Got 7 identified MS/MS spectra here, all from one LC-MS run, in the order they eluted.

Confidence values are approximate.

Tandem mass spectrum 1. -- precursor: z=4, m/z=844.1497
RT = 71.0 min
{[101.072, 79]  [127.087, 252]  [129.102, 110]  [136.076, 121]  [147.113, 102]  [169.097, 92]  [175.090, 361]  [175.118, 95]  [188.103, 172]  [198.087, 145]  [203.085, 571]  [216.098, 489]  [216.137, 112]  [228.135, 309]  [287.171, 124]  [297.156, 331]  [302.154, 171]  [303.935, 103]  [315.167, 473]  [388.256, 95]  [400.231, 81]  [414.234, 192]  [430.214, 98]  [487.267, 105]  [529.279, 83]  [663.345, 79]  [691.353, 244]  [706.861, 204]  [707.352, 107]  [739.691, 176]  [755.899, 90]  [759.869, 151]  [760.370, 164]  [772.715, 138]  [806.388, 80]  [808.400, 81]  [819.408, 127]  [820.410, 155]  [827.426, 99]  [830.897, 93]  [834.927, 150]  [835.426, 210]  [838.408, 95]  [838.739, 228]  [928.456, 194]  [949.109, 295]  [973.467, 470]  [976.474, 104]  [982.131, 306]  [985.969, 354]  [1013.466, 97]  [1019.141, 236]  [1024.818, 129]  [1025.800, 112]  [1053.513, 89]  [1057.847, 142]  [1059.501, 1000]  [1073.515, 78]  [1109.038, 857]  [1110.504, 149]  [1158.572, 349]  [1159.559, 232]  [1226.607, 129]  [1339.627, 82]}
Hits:
1) AMVQVSDQTMHSIPTSPSHGSAAAYQGFSPQR (fairly confident, 90%)
Share of listed intensity explained: 42% | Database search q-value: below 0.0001 | From protein: Pleckstrin homology domain containing, family A member 5 (Plekha5, E9Q6H8) | Residues: 535-566 | Organism: Mus musculus | Precursor neutral mass: 3372.570 Da
Peak identities:
{[101.072, 79](Imm-Q)  [127.087, 252](n/a)  [129.102, 110](n/a)  [136.076, 121](Imm-Y)  [147.113, 102](n/a)  [169.097, 92](n/a)  [175.090, 361](a2)  [175.118, 95](y1)  [188.103, 172](n/a)  [198.087, 145](int. GSA-H2O)  [203.085, 571](b2)  [216.098, 489](int. GSA)  [216.137, 112](n/a)  [228.135, 309](n/a)  [287.171, 124](n/a)  [297.156, 331](int. QVS-H2O)  [302.154, 171](b3)  [303.935, 103](n/a)  [315.167, 473](int. QVS)  [388.256, 95](n/a)  [400.231, 81](y3)  [414.234, 192](int. VQVS)  [430.214, 98](b4)  [487.267, 105](y4)  [529.279, 83](b5)  [663.345, 79](n/a)  [691.353, 244](y6)  [706.861, 204](n/a)  [707.352, 107](n/a)  [739.691, 176](n/a)  [755.899, 90](n/a)  [759.869, 151](n/a)  [760.370, 164](n/a)  [772.715, 138](n/a)  [806.388, 80](n/a)  [808.400, 81](n/a)  [819.408, 127](y7)  [820.410, 155](n/a)  [827.426, 99](n/a)  [830.897, 93](y16++)  [834.927, 150](n/a)  [835.426, 210](n/a)  [838.408, 95](n/a)  [838.739, 228](n/a)  [928.456, 194](n/a)  [949.109, 295](y27+++)  [973.467, 470](y19++)  [976.474, 104](n/a)  [982.131, 306](y28+++)  [985.969, 354](n/a)  [1013.466, 97](n/a)  [1019.141, 236](n/a)  [1024.818, 129](y29+++)  [1025.800, 112](n/a)  [1053.513, 89](y9)  [1057.847, 142](y30+++)  [1059.501, 1000](n/a)  [1073.515, 78](y21++)  [1109.038, 857](n/a)  [1110.504, 149](n/a)  [1158.572, 349](n/a)  [1159.559, 232](n/a)  [1226.607, 129](n/a)  [1339.627, 82](y13)}

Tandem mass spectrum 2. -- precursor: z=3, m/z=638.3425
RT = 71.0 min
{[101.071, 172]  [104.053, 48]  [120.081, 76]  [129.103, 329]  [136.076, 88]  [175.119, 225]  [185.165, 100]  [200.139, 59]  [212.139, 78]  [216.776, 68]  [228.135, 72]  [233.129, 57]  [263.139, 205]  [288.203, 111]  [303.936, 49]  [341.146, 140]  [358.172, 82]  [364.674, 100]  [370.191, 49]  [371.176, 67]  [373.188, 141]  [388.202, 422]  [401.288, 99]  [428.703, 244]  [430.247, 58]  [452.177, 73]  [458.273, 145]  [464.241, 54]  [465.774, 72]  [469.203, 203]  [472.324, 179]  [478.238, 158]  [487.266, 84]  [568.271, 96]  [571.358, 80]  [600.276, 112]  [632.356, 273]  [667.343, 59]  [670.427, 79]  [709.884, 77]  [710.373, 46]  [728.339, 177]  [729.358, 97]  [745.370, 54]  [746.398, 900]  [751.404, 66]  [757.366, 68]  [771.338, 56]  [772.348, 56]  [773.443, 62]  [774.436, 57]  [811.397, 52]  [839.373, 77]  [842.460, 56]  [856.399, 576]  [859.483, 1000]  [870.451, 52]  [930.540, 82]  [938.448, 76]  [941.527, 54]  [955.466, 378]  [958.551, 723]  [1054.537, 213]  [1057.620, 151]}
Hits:
1) KMQPDQQVVINC(cam)AIIR (confident, 99%)
Share of listed intensity explained: 73% | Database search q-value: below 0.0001 | From protein: Vasodilator-stimulated phosphoprotein (Vasp, P70460) | Residues: 53-68 | Organism: Mus musculus | Precursor neutral mass: 1912.006 Da
Peak identities:
{[101.071, 172](Imm-Q)  [104.053, 48](Imm-M)  [120.081, 76](n/a)  [129.103, 329](n/a)  [136.076, 88](n/a)  [175.119, 225](y1)  [185.165, 100](n/a)  [200.139, 59](int. QV-CO)  [212.139, 78](n/a)  [216.776, 68](n/a)  [228.135, 72](int. QV)  [233.129, 57](n/a)  [263.139, 205](n/a)  [288.203, 111](y2)  [303.936, 49](n/a)  [341.146, 140](int. QPD)  [358.172, 82](n/a)  [364.674, 100](b6++)  [370.191, 49](b3-H2O)  [371.176, 67](b3-NH3)  [373.188, 141](n/a)  [388.202, 422](b3)  [401.288, 99](y3)  [428.703, 244](b7++)  [430.247, 58](y7++)  [452.177, 73](n/a)  [458.273, 145](n/a)  [464.241, 54](n/a)  [465.774, 72](n/a)  [469.203, 203](int. QPDQ)  [472.324, 179](y4)  [478.238, 158](b8++)  [487.266, 84](n/a)  [568.271, 96](int. PDQQV)  [571.358, 80](n/a)  [600.276, 112](b5)  [632.356, 273](y5)  [667.343, 59](int. PDQQVV)  [670.427, 79](n/a)  [709.884, 77](n/a)  [710.373, 46](n/a)  [728.339, 177](b6)  [729.358, 97](n/a)  [745.370, 54](n/a)  [746.398, 900](y6)  [751.404, 66](n/a)  [757.366, 68](n/a)  [771.338, 56](n/a)  [772.348, 56](n/a)  [773.443, 62](n/a)  [774.436, 57](n/a)  [811.397, 52](n/a)  [839.373, 77](b7-NH3)  [842.460, 56](y7-NH3)  [856.399, 576](b7)  [859.483, 1000](y7)  [870.451, 52](n/a)  [930.540, 82](n/a)  [938.448, 76](b8-NH3)  [941.527, 54](y8-NH3)  [955.466, 378](b8)  [958.551, 723](y8)  [1054.537, 213](b9)  [1057.620, 151](y9)}

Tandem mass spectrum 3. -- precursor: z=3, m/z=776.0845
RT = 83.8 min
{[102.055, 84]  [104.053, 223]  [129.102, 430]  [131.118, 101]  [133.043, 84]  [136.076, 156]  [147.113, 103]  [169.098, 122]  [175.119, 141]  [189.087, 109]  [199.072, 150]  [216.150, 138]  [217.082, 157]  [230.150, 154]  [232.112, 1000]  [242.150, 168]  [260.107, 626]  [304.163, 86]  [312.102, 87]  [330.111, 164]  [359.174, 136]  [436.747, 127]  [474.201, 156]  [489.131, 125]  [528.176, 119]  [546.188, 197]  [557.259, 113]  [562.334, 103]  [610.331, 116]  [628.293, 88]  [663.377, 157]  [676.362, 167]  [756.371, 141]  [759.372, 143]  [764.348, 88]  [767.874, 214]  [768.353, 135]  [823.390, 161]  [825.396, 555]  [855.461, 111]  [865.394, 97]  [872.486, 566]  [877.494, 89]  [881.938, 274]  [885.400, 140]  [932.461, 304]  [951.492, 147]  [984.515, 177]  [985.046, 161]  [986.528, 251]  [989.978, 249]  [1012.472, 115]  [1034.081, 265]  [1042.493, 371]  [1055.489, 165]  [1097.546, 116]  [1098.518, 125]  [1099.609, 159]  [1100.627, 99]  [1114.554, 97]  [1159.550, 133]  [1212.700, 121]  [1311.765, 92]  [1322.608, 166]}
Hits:
1) C(cam)VVDVEANKVILNPVNTNLSK (confident, 99%)
Share of listed intensity explained: 39% | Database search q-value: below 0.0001 | From protein: Kinesin family member 13B (Kif13b, A0A286YCV9) | Residues: 26-46 | Organism: Mus musculus | Precursor neutral mass: 2325.232 Da
Peak identities:
{[102.055, 84](Imm-E)  [104.053, 223](n/a)  [129.102, 430](y1-H2O)  [131.118, 101](n/a)  [133.043, 84](a1)  [136.076, 156](n/a)  [147.113, 103](y1)  [169.098, 122](n/a)  [175.119, 141](n/a)  [189.087, 109](n/a)  [199.072, 150](n/a)  [216.150, 138](n/a)  [217.082, 157](n/a)  [230.150, 154](n/a)  [232.112, 1000](a2)  [242.150, 168](n/a)  [260.107, 626](b2)  [304.163, 86](n/a)  [312.102, 87](n/a)  [330.111, 164](n/a)  [359.174, 136](b3)  [436.747, 127](y8++)  [474.201, 156](b4)  [489.131, 125](n/a)  [528.176, 119](n/a)  [546.188, 197](n/a)  [557.259, 113](n/a)  [562.334, 103](n/a)  [610.331, 116](n/a)  [628.293, 88](n/a)  [663.377, 157](n/a)  [676.362, 167](y6)  [756.371, 141](n/a)  [759.372, 143](n/a)  [764.348, 88](n/a)  [767.874, 214](n/a)  [768.353, 135](n/a)  [823.390, 161](n/a)  [825.396, 555](n/a)  [855.461, 111](y8-NH3)  [865.394, 97](n/a)  [872.486, 566](y8)  [877.494, 89](y16++)  [881.938, 274](n/a)  [885.400, 140](n/a)  [932.461, 304](n/a)  [951.492, 147](n/a)  [984.515, 177](n/a)  [985.046, 161](n/a)  [986.528, 251](y9)  [989.978, 249](n/a)  [1012.472, 115](n/a)  [1034.081, 265](y19++)  [1042.493, 371](n/a)  [1055.489, 165](n/a)  [1097.546, 116](n/a)  [1098.518, 125](n/a)  [1099.609, 159](y10)  [1100.627, 99](n/a)  [1114.554, 97](b10)  [1159.550, 133](n/a)  [1212.700, 121](y11)  [1311.765, 92](y12)  [1322.608, 166](n/a)}

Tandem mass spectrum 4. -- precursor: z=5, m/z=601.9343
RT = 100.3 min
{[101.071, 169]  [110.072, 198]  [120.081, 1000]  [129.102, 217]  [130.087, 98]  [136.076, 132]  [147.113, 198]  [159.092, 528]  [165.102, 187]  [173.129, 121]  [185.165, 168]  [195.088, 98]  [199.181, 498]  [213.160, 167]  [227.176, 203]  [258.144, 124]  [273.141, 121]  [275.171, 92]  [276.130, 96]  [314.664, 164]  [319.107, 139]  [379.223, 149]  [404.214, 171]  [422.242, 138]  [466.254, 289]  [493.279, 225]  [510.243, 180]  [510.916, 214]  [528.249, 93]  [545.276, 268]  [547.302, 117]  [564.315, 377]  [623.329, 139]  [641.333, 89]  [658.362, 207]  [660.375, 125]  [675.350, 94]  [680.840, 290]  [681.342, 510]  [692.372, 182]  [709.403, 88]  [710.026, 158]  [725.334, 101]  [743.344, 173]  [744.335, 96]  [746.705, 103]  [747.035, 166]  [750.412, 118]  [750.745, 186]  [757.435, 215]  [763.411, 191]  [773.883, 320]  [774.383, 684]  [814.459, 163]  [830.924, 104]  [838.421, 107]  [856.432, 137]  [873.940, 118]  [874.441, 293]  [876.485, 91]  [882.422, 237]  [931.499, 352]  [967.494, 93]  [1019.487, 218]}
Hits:
1) LLGNM(ox)IVIVLGHHLGKDFTPAAQAAFQK (fairly confident, 90%)
Share of listed intensity explained: 49% | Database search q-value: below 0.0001 | Precursor neutral mass: 3004.635 Da
Peak identities:
{[101.071, 169](Imm-Q)  [110.072, 198](Imm-H)  [120.081, 1000](Imm-F)  [129.102, 217](y1-H2O)  [130.087, 98](y1-NH3)  [136.076, 132](n/a)  [147.113, 198](y1)  [159.092, 528](n/a)  [165.102, 187](n/a)  [173.129, 121](n/a)  [185.165, 168](int. IV-CO)  [195.088, 98](int. GH)  [199.181, 498](a2)  [213.160, 167](int. IV)  [227.176, 203](b2)  [258.144, 124](y2-NH3)  [273.141, 121](n/a)  [275.171, 92](y2)  [276.130, 96](n/a)  [314.664, 164](n/a)  [319.107, 139](int. GNM(ox))  [379.223, 149](n/a)  [404.214, 171](n/a)  [422.242, 138](y3)  [466.254, 289](y9++)  [493.279, 225](y4)  [510.243, 180](n/a)  [510.916, 214](n/a)  [528.249, 93](b5-NH3)  [545.276, 268](b5)  [547.302, 117](n/a)  [564.315, 377](y5)  [623.329, 139](n/a)  [641.333, 89](b6-NH3)  [658.362, 207](b6)  [660.375, 125](n/a)  [675.350, 94](y6-NH3)  [680.840, 290](n/a)  [681.342, 510](n/a)  [692.372, 182](y6)  [709.403, 88](n/a)  [710.026, 158](n/a)  [725.334, 101](n/a)  [743.344, 173](n/a)  [744.335, 96](n/a)  [746.705, 103](n/a)  [747.035, 166](n/a)  [750.412, 118](y21+++)  [750.745, 186](y21+++ isotope)  [757.435, 215](b7)  [763.411, 191](y7)  [773.883, 320](n/a)  [774.383, 684](n/a)  [814.459, 163](n/a)  [830.924, 104](n/a)  [838.421, 107](n/a)  [856.432, 137](n/a)  [873.940, 118](n/a)  [874.441, 293](n/a)  [876.485, 91](n/a)  [882.422, 237](n/a)  [931.499, 352](y9)  [967.494, 93](n/a)  [1019.487, 218](n/a)}

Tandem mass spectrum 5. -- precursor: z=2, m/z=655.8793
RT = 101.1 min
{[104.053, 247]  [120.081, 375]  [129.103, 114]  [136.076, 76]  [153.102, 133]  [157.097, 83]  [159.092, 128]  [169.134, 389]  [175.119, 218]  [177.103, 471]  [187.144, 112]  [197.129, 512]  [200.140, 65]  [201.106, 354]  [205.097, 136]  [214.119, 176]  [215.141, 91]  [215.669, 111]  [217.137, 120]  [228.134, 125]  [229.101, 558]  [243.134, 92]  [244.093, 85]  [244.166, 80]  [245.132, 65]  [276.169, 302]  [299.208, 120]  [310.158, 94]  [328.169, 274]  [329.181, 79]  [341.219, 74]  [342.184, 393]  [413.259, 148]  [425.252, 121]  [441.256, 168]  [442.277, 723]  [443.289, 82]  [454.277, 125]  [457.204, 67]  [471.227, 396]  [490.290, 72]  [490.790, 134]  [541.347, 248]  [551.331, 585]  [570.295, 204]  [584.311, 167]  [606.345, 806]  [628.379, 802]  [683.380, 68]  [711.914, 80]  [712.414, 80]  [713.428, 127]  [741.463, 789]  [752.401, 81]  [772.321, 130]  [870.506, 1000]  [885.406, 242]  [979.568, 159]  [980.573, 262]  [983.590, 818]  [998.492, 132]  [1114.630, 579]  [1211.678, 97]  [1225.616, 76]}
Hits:
1) VPMLELSVPGIR (confident, 99%)
Share of listed intensity explained: 67% | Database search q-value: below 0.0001 | From protein: Sulfotransferase 1B1 (Sult1b1, Q9QWG7) | Residues: 79-90 | Organism: Mus musculus | Precursor neutral mass: 1309.744 Da
Peak identities:
{[104.053, 247](Imm-M)  [120.081, 375](n/a)  [129.103, 114](n/a)  [136.076, 76](n/a)  [153.102, 133](n/a)  [157.097, 83](n/a)  [159.092, 128](n/a)  [169.134, 389](a2)  [175.119, 218](y1)  [177.103, 471](n/a)  [187.144, 112](n/a)  [197.129, 512](b2)  [200.140, 65](n/a)  [201.106, 354](int. PM-CO)  [205.097, 136](n/a)  [214.119, 176](n/a)  [215.141, 91](int. LE-CO)  [215.669, 111](n/a)  [217.137, 120](int. ML-CO)  [228.134, 125](n/a)  [229.101, 558](int. PM)  [243.134, 92](int. LE)  [244.093, 85](n/a)  [244.166, 80](n/a)  [245.132, 65](int. ML)  [276.169, 302](n/a)  [299.208, 120](n/a)  [310.158, 94](b3-H2O)  [328.169, 274](b3)  [329.181, 79](n/a)  [341.219, 74](n/a)  [342.184, 393](int. PML)  [413.259, 148](a4)  [425.252, 121](y4-NH3)  [441.256, 168](b4)  [442.277, 723](y4)  [443.289, 82](n/a)  [454.277, 125](n/a)  [457.204, 67](n/a)  [471.227, 396](int. PMLE)  [490.290, 72](n/a)  [490.790, 134](n/a)  [541.347, 248](y5)  [551.331, 585](n/a)  [570.295, 204](b5)  [584.311, 167](int. PMLEL)  [606.345, 806](y11++)  [628.379, 802](y6)  [683.380, 68](b6)  [711.914, 80](n/a)  [712.414, 80](n/a)  [713.428, 127](n/a)  [741.463, 789](y7)  [752.401, 81](b7-H2O)  [772.321, 130](n/a)  [870.506, 1000](y8)  [885.406, 242](n/a)  [979.568, 159](n/a)  [980.573, 262](n/a)  [983.590, 818](y9)  [998.492, 132](n/a)  [1114.630, 579](y10)  [1211.678, 97](y11)  [1225.616, 76](n/a)}

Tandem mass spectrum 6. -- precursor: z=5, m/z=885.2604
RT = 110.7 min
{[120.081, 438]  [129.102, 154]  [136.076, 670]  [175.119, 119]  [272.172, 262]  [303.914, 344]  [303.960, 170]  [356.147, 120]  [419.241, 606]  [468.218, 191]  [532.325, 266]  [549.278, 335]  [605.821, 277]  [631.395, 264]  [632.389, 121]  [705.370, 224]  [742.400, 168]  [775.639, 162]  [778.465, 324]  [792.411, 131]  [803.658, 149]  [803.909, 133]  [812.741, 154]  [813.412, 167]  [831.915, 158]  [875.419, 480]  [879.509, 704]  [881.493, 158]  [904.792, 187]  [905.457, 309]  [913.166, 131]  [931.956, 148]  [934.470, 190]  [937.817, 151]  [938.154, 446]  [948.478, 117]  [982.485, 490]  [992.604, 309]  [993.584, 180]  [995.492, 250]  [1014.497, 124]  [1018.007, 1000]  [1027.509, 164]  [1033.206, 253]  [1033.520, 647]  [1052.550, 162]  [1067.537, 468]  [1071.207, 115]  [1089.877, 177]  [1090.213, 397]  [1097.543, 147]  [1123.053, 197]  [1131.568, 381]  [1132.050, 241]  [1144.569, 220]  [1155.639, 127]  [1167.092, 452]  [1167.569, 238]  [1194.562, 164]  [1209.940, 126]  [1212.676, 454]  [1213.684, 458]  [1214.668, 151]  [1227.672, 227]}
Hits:
1) ASHTAPQVLFSHREPPLELKDTDAAVGDNIGYITFVLFPR (fairly confident, 90%)
Share of listed intensity explained: 39% | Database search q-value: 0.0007 | From protein: Actin-related protein 2/3 complex subunit 2 (Arpc2, Q9CVB6) | Residues: 191-230 | Organism: Mus musculus | Precursor neutral mass: 4421.266 Da
Peak identities:
{[120.081, 438](Imm-F)  [129.102, 154](n/a)  [136.076, 670](Imm-Y)  [175.119, 119](y1)  [272.172, 262](y2)  [303.914, 344](n/a)  [303.960, 170](n/a)  [356.147, 120](n/a)  [419.241, 606](y3)  [468.218, 191](b5)  [532.325, 266](y4)  [549.278, 335](n/a)  [605.821, 277](n/a)  [631.395, 264](y5)  [632.389, 121](n/a)  [705.370, 224](n/a)  [742.400, 168](n/a)  [775.639, 162](n/a)  [778.465, 324](y6)  [792.411, 131](b8)  [803.658, 149](n/a)  [803.909, 133](n/a)  [812.741, 154](n/a)  [813.412, 167](n/a)  [831.915, 158](n/a)  [875.419, 480](n/a)  [879.509, 704](y7)  [881.493, 158](n/a)  [904.792, 187](b25+++)  [905.457, 309](n/a)  [913.166, 131](n/a)  [931.956, 148](n/a)  [934.470, 190](n/a)  [937.817, 151](b26+++)  [938.154, 446](b26+++ isotope)  [948.478, 117](n/a)  [982.485, 490](n/a)  [992.604, 309](y8)  [993.584, 180](n/a)  [995.492, 250](n/a)  [1014.497, 124](n/a)  [1018.007, 1000](n/a)  [1027.509, 164](n/a)  [1033.206, 253](n/a)  [1033.520, 647](n/a)  [1052.550, 162](b10)  [1067.537, 468](n/a)  [1071.207, 115](n/a)  [1089.877, 177](b31+++)  [1090.213, 397](b31+++ isotope)  [1097.543, 147](n/a)  [1123.053, 197](n/a)  [1131.568, 381](n/a)  [1132.050, 241](n/a)  [1144.569, 220](n/a)  [1155.639, 127](y9)  [1167.092, 452](n/a)  [1167.569, 238](n/a)  [1194.562, 164](n/a)  [1209.940, 126](n/a)  [1212.676, 454](y10)  [1213.684, 458](y10 isotope)  [1214.668, 151](n/a)  [1227.672, 227](n/a)}

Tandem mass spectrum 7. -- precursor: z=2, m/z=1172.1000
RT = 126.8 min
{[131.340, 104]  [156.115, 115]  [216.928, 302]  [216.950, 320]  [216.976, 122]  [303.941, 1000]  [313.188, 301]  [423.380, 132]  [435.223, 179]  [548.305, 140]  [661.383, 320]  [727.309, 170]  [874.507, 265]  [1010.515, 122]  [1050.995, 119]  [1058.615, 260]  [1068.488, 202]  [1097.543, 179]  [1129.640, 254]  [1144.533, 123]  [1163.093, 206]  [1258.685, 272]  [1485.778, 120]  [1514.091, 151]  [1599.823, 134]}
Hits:
1) QALMDNANNLEAALNVLLNSSK (fairly confident, 90%)
Share of listed intensity explained: 46% | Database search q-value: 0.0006 | From protein: Tudor domain-containing protein 3 (Tdrd3, Q91W18) | Residues: 307-328 | Organism: Mus musculus | Precursor neutral mass: 2342.185 Da
Peak identities:
{[131.340, 104](n/a)  [156.115, 115](n/a)  [216.928, 302](n/a)  [216.950, 320](n/a)  [216.976, 122](n/a)  [303.941, 1000](n/a)  [313.188, 301](b3)  [423.380, 132](n/a)  [435.223, 179](y4)  [548.305, 140](y5)  [661.383, 320](y6)  [727.309, 170](b7-NH3)  [874.507, 265](y8)  [1010.515, 122](n/a)  [1050.995, 119](n/a)  [1058.615, 260](y10)  [1068.488, 202](b10-NH3)  [1097.543, 179](n/a)  [1129.640, 254](y11)  [1144.533, 123](n/a)  [1163.093, 206](prec-H2O++)  [1258.685, 272](y12)  [1485.778, 120](n/a)  [1514.091, 151](n/a)  [1599.823, 134](n/a)}

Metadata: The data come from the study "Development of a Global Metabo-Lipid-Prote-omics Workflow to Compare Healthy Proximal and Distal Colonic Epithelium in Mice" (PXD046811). In terms of species, the sample is from Mus musculus. The protease used was trypsin. The instrument was Q Exactive HF-X, and the fragmentation method was HCD.